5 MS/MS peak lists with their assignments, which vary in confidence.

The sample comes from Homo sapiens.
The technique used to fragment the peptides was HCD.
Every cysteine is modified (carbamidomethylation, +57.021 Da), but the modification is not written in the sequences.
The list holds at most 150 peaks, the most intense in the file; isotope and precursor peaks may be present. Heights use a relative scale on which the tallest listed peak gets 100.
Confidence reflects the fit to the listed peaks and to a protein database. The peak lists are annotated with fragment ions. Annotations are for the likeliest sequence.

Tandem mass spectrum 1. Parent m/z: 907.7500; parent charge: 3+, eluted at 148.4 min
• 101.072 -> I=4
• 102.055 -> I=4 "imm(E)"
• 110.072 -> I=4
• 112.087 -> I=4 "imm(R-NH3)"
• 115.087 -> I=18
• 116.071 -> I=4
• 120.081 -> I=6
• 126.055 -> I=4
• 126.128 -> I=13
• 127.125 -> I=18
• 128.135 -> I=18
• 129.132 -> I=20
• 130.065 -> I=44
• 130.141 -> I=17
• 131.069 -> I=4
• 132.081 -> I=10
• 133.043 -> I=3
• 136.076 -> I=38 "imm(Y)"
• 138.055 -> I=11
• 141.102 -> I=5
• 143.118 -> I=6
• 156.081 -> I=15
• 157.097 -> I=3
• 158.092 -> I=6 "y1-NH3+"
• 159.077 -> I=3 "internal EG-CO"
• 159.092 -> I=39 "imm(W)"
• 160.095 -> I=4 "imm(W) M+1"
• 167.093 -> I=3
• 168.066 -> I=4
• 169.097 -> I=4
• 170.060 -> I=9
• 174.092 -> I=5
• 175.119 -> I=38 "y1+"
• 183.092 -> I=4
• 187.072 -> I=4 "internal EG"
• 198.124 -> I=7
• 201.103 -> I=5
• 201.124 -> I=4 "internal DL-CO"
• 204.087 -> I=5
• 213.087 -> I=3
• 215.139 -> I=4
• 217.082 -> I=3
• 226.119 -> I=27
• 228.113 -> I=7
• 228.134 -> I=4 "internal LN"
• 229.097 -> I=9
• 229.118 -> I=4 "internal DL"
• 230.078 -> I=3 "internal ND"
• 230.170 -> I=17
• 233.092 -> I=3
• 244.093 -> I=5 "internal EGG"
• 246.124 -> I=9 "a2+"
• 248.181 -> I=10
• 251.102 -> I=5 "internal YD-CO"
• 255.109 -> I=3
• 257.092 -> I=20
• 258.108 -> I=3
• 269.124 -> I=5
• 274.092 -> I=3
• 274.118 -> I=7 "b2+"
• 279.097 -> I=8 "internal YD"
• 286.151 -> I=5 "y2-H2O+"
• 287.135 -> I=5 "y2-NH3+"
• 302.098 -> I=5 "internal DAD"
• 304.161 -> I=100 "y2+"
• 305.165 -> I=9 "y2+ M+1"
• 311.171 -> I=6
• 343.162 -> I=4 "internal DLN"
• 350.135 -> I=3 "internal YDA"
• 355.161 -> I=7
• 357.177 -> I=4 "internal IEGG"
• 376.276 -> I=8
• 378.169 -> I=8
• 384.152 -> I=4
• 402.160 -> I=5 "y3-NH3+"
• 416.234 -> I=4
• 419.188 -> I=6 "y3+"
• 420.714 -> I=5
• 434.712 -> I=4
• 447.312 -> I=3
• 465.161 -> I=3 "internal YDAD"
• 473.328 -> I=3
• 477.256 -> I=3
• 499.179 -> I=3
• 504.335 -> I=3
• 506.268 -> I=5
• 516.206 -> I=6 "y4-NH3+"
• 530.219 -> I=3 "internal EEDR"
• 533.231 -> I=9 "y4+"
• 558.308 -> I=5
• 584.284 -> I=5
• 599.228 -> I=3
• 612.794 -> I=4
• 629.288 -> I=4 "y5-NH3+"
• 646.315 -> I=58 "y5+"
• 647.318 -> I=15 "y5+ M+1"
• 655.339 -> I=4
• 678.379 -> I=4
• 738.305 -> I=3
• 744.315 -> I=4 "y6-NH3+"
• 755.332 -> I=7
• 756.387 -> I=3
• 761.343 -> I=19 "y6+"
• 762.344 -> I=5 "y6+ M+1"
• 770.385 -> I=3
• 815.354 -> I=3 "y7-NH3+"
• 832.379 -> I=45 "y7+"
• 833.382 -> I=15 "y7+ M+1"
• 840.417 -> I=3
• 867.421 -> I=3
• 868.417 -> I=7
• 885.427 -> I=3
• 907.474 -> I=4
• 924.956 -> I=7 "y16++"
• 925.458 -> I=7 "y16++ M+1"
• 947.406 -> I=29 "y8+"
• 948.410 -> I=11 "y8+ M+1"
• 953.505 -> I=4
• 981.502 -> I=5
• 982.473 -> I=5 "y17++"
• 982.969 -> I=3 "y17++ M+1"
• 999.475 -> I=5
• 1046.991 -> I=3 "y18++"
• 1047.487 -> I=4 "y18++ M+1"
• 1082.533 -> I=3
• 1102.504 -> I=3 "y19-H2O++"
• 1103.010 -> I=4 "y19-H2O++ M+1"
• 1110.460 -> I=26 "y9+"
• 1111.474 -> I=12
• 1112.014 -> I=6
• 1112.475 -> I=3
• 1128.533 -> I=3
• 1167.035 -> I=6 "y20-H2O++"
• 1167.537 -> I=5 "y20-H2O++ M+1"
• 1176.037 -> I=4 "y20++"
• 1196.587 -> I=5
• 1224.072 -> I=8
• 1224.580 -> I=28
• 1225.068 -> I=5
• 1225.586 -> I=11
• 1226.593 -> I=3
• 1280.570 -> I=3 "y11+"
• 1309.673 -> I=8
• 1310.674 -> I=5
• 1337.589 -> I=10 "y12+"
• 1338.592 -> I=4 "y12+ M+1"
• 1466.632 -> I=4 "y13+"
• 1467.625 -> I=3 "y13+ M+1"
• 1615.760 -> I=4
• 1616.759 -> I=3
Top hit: WSPQ(deam)EEDRIIEGGIYDADLNDER
Certainty: likely
Lower-ranked matches: WSPQEEDRIIEGGIYDADLNDER isolated at M+1 [long shot]
The extra dalton could be deamidation or an isotope peak.
Protein's organism: Homo sapiens; Precursor neutral mass: 2720.228 Da

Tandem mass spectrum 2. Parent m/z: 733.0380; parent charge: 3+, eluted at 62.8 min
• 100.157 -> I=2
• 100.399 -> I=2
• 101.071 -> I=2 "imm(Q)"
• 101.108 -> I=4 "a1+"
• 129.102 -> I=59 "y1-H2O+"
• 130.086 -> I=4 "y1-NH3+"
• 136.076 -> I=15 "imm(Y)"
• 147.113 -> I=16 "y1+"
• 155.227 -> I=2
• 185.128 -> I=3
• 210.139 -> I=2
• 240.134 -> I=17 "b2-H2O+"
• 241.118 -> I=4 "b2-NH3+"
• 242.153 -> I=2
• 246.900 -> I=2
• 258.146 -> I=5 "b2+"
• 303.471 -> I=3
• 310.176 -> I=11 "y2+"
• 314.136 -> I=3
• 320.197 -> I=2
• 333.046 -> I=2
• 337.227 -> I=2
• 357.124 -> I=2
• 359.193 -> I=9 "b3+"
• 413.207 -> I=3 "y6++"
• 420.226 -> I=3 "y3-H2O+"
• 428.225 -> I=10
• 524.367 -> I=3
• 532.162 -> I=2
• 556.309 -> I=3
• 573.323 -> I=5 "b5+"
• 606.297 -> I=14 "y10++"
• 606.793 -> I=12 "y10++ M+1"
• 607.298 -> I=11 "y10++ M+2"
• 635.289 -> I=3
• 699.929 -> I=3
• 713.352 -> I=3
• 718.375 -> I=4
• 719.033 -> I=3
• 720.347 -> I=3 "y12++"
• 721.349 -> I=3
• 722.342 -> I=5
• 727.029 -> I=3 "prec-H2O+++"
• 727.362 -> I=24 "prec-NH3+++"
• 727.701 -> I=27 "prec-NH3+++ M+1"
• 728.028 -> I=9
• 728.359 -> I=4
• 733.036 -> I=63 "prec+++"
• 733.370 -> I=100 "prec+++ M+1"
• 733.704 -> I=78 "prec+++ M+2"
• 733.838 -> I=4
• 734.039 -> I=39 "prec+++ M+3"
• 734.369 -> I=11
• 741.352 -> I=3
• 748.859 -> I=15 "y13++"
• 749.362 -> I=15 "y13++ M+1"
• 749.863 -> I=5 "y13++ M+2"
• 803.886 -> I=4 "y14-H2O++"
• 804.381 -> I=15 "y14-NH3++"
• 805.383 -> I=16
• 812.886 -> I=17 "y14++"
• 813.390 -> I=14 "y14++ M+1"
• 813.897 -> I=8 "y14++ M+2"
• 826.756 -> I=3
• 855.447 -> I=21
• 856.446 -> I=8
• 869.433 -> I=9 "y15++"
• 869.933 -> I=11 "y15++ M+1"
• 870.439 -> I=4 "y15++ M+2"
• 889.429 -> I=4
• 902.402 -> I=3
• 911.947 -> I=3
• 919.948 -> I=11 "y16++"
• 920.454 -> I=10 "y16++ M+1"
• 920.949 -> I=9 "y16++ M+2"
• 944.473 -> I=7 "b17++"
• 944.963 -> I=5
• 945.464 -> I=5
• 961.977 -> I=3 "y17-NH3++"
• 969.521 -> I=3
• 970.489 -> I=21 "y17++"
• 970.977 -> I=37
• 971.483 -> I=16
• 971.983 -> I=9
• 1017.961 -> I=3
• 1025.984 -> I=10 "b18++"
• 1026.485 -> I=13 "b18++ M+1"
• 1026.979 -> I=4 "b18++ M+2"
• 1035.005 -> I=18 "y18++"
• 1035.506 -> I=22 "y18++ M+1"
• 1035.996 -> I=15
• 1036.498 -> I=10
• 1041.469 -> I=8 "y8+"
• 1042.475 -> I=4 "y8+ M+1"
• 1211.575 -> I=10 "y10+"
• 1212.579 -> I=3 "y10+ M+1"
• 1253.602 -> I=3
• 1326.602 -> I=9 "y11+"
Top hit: KETTIQGLDGLSERCAQYK
Certainty: near certain
Mods: only the fixed ones; Molecular formula: C92H153N27O33S; Share of listed intensity explained: 75%; Protein's organism: Homo sapiens; Precursor neutral mass: 2196.092 Da

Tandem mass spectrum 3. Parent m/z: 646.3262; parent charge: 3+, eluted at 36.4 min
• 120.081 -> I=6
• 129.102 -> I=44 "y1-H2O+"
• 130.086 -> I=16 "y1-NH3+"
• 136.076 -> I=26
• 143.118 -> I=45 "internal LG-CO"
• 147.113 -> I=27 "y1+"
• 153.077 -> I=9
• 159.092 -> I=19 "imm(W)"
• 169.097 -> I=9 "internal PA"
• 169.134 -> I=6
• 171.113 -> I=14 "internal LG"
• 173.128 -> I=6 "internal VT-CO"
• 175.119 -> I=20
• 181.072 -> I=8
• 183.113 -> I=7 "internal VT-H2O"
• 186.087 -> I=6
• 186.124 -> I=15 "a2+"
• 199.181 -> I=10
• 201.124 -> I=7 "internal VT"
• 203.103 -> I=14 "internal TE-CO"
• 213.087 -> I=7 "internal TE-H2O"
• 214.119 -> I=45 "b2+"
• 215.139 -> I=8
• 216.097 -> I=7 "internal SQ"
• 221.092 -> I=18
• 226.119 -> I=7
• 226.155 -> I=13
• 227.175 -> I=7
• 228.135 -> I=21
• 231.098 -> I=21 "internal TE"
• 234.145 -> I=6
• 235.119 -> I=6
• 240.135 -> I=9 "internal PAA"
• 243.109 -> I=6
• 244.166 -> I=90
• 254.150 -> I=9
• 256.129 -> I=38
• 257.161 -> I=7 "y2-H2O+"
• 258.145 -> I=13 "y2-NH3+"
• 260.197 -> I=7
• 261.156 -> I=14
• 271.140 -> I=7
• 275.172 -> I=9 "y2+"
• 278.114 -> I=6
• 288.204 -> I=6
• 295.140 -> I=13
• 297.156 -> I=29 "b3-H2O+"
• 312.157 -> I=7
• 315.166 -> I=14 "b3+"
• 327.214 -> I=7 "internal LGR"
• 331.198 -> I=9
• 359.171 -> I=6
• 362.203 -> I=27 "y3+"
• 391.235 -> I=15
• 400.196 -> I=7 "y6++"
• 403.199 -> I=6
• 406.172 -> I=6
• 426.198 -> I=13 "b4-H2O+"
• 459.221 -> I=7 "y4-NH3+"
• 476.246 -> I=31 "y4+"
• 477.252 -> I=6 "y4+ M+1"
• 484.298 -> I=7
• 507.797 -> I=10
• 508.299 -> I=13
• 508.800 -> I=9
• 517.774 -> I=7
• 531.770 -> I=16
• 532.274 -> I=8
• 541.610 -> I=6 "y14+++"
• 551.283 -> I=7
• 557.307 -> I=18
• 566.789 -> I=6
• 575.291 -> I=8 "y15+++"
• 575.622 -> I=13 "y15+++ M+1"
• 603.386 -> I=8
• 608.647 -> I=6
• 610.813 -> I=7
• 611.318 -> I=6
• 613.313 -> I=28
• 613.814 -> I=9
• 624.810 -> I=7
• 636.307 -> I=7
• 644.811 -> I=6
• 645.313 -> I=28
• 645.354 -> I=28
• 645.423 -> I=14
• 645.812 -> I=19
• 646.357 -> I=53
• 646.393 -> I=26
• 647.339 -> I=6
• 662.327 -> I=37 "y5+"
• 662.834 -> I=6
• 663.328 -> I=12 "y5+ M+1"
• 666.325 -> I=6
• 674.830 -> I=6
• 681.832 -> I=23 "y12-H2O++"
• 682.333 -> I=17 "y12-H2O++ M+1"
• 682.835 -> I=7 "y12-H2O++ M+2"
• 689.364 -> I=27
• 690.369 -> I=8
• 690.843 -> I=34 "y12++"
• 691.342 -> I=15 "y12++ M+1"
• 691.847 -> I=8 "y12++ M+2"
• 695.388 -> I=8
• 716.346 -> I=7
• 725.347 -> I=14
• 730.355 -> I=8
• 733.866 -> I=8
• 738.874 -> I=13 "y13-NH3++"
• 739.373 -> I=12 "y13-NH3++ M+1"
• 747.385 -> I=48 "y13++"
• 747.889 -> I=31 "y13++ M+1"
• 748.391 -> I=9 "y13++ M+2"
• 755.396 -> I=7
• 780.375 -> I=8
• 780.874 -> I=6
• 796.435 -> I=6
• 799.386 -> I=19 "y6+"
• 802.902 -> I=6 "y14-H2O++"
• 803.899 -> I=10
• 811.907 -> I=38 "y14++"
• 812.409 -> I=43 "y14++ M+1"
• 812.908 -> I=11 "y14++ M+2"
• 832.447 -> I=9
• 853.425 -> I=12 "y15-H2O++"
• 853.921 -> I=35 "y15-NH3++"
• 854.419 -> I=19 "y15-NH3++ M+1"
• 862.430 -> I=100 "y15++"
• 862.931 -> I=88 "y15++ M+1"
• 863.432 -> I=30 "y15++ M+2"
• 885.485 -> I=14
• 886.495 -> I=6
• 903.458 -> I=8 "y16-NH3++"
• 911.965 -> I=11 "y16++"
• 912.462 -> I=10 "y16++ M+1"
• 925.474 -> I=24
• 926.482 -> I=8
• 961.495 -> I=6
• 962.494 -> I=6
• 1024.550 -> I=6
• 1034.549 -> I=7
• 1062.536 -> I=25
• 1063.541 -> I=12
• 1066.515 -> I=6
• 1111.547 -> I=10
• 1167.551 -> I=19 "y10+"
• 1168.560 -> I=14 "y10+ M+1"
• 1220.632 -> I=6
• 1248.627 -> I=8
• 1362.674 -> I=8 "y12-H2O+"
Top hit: (carb)-AVTELGRPAAEHWNSQK
Certainty: near certain
Mods: carbamylation on the N-terminus; Molecular formula: C83H129N27O27; Share of listed intensity explained: 54%; Precursor neutral mass: 1935.957 Da

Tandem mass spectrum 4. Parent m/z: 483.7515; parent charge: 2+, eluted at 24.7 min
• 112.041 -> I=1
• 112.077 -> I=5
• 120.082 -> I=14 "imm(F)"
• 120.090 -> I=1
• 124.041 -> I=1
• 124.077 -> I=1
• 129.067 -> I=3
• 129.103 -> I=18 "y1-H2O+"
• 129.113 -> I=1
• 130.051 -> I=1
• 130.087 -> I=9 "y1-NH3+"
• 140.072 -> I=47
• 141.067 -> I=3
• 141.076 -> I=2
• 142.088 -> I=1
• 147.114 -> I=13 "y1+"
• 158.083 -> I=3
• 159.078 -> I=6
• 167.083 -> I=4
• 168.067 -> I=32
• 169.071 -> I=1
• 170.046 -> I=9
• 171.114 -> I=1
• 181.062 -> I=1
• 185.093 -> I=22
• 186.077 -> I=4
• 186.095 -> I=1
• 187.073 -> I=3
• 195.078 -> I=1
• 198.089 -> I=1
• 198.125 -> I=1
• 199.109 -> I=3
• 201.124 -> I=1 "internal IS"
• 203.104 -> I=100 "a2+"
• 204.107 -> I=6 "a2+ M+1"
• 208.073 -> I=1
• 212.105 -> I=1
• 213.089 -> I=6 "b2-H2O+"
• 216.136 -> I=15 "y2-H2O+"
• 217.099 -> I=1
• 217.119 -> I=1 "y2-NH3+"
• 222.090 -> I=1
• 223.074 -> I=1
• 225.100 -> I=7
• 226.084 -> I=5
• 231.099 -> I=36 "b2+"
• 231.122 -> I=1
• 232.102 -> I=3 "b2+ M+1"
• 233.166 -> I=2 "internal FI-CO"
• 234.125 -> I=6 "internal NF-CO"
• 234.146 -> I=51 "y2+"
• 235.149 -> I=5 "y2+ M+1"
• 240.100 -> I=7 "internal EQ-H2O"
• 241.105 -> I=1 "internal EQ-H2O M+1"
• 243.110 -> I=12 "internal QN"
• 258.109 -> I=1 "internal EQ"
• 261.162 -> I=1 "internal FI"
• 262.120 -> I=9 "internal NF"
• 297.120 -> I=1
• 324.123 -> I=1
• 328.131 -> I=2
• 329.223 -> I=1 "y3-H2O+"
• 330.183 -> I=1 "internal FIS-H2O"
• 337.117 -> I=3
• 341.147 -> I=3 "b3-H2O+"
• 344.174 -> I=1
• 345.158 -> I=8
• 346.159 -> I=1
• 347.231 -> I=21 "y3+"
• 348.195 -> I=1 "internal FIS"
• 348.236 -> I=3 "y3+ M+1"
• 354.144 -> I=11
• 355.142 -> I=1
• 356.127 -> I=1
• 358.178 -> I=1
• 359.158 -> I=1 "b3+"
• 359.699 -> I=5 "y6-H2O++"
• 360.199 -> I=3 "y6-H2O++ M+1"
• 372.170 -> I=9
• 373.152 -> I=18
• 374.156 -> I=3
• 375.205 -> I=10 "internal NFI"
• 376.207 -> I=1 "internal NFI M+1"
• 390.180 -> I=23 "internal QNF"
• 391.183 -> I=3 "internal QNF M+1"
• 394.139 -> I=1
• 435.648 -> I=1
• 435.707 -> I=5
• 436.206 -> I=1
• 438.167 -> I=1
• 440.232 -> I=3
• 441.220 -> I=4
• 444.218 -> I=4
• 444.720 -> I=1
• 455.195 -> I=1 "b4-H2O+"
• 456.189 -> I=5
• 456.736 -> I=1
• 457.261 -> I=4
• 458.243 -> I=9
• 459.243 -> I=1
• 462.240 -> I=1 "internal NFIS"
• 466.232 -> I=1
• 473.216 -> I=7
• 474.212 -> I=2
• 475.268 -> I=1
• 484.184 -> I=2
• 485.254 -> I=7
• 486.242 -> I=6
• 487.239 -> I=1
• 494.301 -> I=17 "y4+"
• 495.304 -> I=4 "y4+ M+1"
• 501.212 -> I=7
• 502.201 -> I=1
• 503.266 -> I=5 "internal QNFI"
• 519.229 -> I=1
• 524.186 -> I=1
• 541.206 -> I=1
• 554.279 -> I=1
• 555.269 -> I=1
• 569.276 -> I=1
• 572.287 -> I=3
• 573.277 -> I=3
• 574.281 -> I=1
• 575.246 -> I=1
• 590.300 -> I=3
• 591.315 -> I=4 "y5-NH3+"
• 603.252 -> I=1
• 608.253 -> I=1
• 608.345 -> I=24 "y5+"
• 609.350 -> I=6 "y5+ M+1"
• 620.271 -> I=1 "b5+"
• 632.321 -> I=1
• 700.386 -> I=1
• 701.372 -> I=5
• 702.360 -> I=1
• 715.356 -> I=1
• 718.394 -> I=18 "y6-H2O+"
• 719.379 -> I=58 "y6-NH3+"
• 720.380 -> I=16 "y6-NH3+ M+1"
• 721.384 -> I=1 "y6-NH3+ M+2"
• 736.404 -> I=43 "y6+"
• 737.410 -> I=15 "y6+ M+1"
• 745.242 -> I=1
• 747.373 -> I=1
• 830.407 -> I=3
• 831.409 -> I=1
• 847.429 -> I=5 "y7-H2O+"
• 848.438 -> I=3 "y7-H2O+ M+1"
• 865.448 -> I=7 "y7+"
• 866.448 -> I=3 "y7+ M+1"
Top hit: TEQNFISK
Certainty: near certain
Mods: none; Molecular formula: C42H67N11O15; Share of listed intensity explained: 64%; Protein's organism: Homo sapiens; Precursor neutral mass: 965.488 Da

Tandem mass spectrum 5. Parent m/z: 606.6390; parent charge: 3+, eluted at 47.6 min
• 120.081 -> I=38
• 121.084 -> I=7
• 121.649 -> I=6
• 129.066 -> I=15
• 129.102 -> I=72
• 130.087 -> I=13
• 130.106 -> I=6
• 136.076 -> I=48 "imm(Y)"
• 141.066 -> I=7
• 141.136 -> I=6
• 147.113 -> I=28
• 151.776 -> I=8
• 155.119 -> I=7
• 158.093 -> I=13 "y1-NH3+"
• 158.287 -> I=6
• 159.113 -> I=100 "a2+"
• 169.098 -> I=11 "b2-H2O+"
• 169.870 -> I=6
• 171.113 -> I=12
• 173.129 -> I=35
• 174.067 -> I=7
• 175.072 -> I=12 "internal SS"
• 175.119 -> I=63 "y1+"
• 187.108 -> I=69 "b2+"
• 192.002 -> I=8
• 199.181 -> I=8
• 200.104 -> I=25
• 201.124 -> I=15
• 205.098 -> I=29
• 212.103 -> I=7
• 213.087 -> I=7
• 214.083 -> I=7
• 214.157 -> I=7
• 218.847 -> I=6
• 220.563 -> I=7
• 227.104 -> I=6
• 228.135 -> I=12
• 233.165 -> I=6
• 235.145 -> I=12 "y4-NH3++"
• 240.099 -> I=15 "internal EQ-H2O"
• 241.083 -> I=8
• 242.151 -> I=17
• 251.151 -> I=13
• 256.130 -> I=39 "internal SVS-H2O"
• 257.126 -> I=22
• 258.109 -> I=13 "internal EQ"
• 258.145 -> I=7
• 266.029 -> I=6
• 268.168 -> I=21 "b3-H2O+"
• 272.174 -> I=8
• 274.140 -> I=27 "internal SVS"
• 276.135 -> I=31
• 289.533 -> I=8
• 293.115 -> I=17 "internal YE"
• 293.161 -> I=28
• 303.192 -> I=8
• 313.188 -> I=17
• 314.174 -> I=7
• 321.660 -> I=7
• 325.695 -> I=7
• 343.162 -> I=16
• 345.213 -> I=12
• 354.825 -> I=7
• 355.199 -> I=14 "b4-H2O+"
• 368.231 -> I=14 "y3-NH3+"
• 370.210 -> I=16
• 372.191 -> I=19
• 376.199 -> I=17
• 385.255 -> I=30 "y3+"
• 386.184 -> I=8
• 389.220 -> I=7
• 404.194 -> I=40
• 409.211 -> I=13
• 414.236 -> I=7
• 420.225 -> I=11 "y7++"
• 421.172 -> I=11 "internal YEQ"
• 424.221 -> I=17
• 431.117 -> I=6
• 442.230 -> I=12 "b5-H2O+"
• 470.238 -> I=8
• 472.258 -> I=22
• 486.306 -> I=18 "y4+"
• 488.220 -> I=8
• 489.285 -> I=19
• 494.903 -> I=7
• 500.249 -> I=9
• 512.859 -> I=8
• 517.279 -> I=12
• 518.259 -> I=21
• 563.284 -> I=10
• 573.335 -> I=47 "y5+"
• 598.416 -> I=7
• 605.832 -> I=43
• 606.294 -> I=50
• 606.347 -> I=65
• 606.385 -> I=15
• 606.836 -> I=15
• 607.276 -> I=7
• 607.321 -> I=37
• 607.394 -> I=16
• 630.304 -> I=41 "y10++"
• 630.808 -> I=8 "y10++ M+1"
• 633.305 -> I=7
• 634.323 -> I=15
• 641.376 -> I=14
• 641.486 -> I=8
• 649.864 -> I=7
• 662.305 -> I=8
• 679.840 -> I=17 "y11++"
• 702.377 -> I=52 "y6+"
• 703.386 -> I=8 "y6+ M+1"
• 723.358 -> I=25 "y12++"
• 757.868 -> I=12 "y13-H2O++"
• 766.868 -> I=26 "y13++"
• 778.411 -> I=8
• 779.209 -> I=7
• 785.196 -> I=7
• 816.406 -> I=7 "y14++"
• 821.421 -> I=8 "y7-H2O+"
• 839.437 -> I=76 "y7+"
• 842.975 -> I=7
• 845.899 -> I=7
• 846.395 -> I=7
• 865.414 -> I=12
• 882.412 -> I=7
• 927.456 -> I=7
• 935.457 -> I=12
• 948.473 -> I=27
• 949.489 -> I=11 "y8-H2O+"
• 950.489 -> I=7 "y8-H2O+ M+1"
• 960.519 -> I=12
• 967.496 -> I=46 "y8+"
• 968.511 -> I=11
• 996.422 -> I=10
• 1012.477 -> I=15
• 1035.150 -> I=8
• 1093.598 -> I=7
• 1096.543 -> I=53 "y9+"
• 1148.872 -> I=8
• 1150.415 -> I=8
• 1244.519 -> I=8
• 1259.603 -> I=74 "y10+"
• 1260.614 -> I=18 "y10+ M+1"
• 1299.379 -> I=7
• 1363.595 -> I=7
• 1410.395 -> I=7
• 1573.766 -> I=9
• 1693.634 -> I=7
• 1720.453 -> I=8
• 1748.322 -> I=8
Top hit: VSVSSVYEQHESTPLR
Certainty: near certain
Mods: none; Molecular formula: C78H124N22O28; Share of listed intensity explained: 42%; Protein's organism: Homo sapiens; Precursor neutral mass: 1816.895 Da